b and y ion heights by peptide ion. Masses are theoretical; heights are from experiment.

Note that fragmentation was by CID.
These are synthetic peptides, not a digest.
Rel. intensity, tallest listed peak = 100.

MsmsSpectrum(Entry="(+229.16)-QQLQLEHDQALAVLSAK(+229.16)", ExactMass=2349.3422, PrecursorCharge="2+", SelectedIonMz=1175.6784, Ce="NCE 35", peakList={
    376.276: (43, "y1"),
    447.313: (20, "y2"),
    486.287: (20, "b2"),
    534.345: (31, "y3"),
    565.361: (9, "y9++"),
    599.371: (29, "b3"),
    611.325: (9, "b8++"),
    647.429: (31, "y4"),
    675.354: (11, "b9++"),
    691.404: (9, "y11++"),
    710.873: (23, "b10++"),
    727.430: (29, "b4"),
    746.497: (37, "y5"),
    755.925: (3, "y12++"),
    767.415: (26, "b11++"),
    802.933: (43, "b12++"),
    812.467: (3, "y13++"),
    817.534: (37, "y6"),
    840.514: (31, "b5"),
    852.468: (29, "b13++"),
    930.619: (34, "y7"),
    933.038: (11, "y15++"),
    952.526: (17, "b15++"),
    969.557: (91, "b6"),
    988.044: (26, "b16++"),
    997.068: (17, "y16++"),
    1001.656: (9, "y8"),
    1106.616: (17, "b7"),
    1129.714: (100, "y9"),
    1221.642: (97, "b8"),
    1244.741: (29, "y10"),
    1349.701: (23, "b9"),
    1381.800: (80, "y11"),
    1420.738: (20, "b10"),
    1510.843: (29, "y12"),
    1533.822: (37, "b11"),
    1604.859: (34, "b12"),
    1623.927: (17, "y13"),
    1703.928: (37, "b13"),
    1751.985: (9, "y14"),
    1817.012: (31, "b14"),
    1904.044: (11, "b15"),
    1975.081: (14, "b16")
})

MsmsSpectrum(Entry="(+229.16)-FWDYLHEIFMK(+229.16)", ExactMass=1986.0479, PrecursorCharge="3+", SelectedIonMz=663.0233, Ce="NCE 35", peakList={
    376.276: (20, "y1"),
    377.239: (6, "b1"),
    448.759: (2, "y5++"),
    507.316: (30, "y2"),
    517.289: (22, "y6++"),
    546.279: (48, "b6++"),
    563.318: (1, "b2"),
    573.831: (2, "y7++"),
    610.801: (100, "b7++"),
    654.385: (58, "y3"),
    655.362: (23, "y8++"),
    667.343: (14, "b8++"),
    678.345: (20, "b3"),
    740.877: (36, "b9++"),
    767.469: (33, "y4"),
    806.397: (8, "b10++"),
    841.408: (7, "b4"),
    896.511: (20, "y5"),
    954.492: (26, "b5"),
    1033.570: (2, "y6"),
    1091.551: (1, "b6")
})

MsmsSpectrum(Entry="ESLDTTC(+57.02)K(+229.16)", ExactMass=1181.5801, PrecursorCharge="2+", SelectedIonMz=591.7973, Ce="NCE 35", peakList={
    217.082: (4, "b2"),
    330.166: (4, "b3"),
    369.704: (4, "y4++"),
    376.276: (59, "y1"),
    427.218: (15, "y5++"),
    445.193: (11, "b4"),
    483.760: (23, "y6++"),
    527.276: (11, "y7++"),
    536.306: (100, "y2"),
    546.241: (17, "b5"),
    637.354: (70, "y3"),
    647.288: (17, "b6"),
    738.402: (41, "y4"),
    807.319: (9, "b7"),
    853.429: (38, "y5"),
    966.513: (5, "y6")
})

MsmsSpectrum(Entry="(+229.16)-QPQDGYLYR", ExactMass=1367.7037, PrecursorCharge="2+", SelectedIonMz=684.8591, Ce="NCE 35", peakList={
    338.182: (2, "y2"),
    358.229: (38, "b1"),
    451.266: (3, "y3"),
    455.282: (1, "b2"),
    457.722: (2, "y7++"),
    506.248: (2, "y8++"),
    583.340: (4, "b3"),
    614.330: (2, "y4"),
    671.351: (100, "y5"),
    698.367: (62, "b4"),
    755.389: (4, "b5"),
    786.378: (4, "y6"),
    914.437: (1, "y7"),
    918.452: (10, "b6"),
    1011.489: (81, "y8"),
    1031.536: (12, "b7"),
    1194.599: (13, "b8")
})

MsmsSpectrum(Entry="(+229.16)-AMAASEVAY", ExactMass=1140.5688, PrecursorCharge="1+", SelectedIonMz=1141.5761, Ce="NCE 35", peakList={
    432.248: (8, "b2"),
    503.285: (12, "b3"),
    574.322: (18, "b4"),
    661.354: (14, "b5"),
    790.397: (75, "b6"),
    889.465: (100, "b7"),
    960.502: (91, "b8")
})

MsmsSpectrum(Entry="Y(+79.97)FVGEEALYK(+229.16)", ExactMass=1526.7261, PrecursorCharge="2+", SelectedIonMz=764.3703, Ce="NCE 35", peakList={
    376.276: (47, "y1"),
    391.105: (9, "b2"),
    490.174: (9, "b3"),
    491.276: (3, "y6++"),
    519.787: (2, "y7++"),
    539.339: (70, "y2"),
    547.195: (3, "b4"),
    569.321: (16, "y8++"),
    642.855: (3, "y9++"),
    652.423: (24, "y3"),
    676.238: (10, "b5"),
    723.460: (100, "y4"),
    805.280: (8, "b6"),
    852.503: (18, "y5"),
    876.318: (16, "b7"),
    981.545: (7, "y6"),
    989.402: (44, "b8"),
    1038.567: (37, "y7"),
    1137.635: (2, "y8"),
    1152.465: (34, "b9")
})

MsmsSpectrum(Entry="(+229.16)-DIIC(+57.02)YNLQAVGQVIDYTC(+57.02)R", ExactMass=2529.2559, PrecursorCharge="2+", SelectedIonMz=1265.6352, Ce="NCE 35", peakList={
    436.197: (5, "y3"),
    458.281: (23, "b2"),
    571.365: (30, "b3"),
    599.261: (84, "y4"),
    641.316: (5, "y11++"),
    714.288: (18, "y5"),
    731.396: (25, "b4"),
    818.909: (1, "y14++"),
    827.372: (16, "y6"),
    894.459: (22, "b5"),
    926.440: (20, "y7"),
    980.456: (7, "y16++"),
    1008.502: (45, "b6"),
    1036.998: (4, "y17++"),
    1054.499: (10, "y8"),
    1093.540: (11, "y18++"),
    1111.520: (100, "y9"),
    1121.586: (44, "b7"),
    1210.589: (34, "y10"),
    1249.645: (26, "b8"),
    1281.626: (40, "y11"),
    1320.682: (40, "b9"),
    1409.684: (19, "y12"),
    1419.750: (49, "b10"),
    1476.772: (7, "b11"),
    1522.768: (19, "y13"),
    1604.830: (11, "b12"),
    1636.811: (21, "y14"),
    1703.899: (10, "b13"),
    1799.875: (15, "y15"),
    1816.983: (9, "b14"),
    1932.010: (21, "b15"),
    1959.905: (19, "y16")
})

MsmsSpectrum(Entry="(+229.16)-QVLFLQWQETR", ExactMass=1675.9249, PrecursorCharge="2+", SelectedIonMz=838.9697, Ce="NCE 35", peakList={
    276.167: (27, "y2"),
    358.229: (87, "b1"),
    405.209: (5, "y3"),
    457.297: (77, "b2"),
    480.749: (1, "y7++"),
    533.268: (11, "y4"),
    554.283: (2, "y8++"),
    570.381: (84, "b3"),
    717.450: (88, "b4"),
    719.347: (38, "y5"),
    847.406: (38, "y6"),
    958.592: (83, "b6"),
    960.490: (63, "y7"),
    1107.558: (97, "y8"),
    1144.672: (20, "b7"),
    1220.642: (100, "y9"),
    1272.730: (18, "b8"),
    1319.711: (89, "y10"),
    1401.773: (37, "b9"),
    1502.820: (13, "b10")
})

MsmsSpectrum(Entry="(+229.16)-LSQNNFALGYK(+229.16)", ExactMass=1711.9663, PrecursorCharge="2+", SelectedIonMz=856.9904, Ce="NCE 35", peakList={
    343.254: (31, "b1"),
    376.276: (42, "y1"),
    430.286: (13, "b2"),
    521.300: (2, "y7++"),
    539.339: (19, "y2"),
    558.345: (18, "b3"),
    578.322: (2, "y8++"),
    596.361: (100, "y3"),
    672.388: (20, "b4"),
    709.445: (44, "y4"),
    780.482: (48, "y5"),
    786.431: (27, "b5"),
    927.550: (20, "y6"),
    933.499: (27, "b6"),
    1004.536: (46, "b7"),
    1041.593: (17, "y7"),
    1117.620: (53, "b8"),
    1155.636: (20, "y8"),
    1174.642: (17, "b9"),
    1283.695: (13, "y9"),
    1337.705: (31, "b10"),
    1370.727: (48, "y10")
})

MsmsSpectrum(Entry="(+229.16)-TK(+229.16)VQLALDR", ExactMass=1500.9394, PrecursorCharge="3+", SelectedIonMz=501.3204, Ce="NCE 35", peakList={
    175.119: (12, "y1"),
    344.742: (4, "b2++"),
    394.276: (6, "b3++"),
    458.305: (15, "b4++"),
    474.267: (2, "y4"),
    514.847: (10, "b5++"),
    550.366: (18, "b6++"),
    586.372: (5, "y8++"),
    587.351: (3, "y5"),
    606.908: (10, "b7++"),
    664.421: (100, "b8++"),
    688.476: (1, "b2"),
    715.410: (2, "y6")
})

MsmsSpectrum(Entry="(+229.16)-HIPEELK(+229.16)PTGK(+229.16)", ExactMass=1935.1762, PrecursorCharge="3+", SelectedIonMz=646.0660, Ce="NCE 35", peakList={
    367.229: (22, "b1"),
    376.276: (1, "y1"),
    433.297: (2, "y2"),
    480.313: (29, "b2"),
    494.831: (6, "y5++"),
    534.345: (2, "y3"),
    551.373: (13, "y6++"),
    615.895: (12, "y7++"),
    631.398: (35, "y4"),
    653.400: (6, "b7++"),
    680.416: (1, "y8++"),
    706.409: (4, "b4"),
    728.942: (100, "y9++"),
    752.450: (1, "b9++"),
    785.484: (16, "y10++"),
    835.451: (4, "b5"),
    948.535: (2, "b6"),
    988.656: (1, "y5"),
    1456.878: (2, "y9")
})

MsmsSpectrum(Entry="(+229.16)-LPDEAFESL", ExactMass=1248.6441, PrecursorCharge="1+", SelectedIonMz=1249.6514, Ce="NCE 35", peakList={
    440.307: (1, "b2"),
    555.334: (52, "b3"),
    684.377: (33, "b4"),
    755.414: (33, "b5"),
    902.482: (42, "b6"),
    907.404: (45, "y8"),
    1031.525: (100, "b7"),
    1118.557: (51, "b8")
})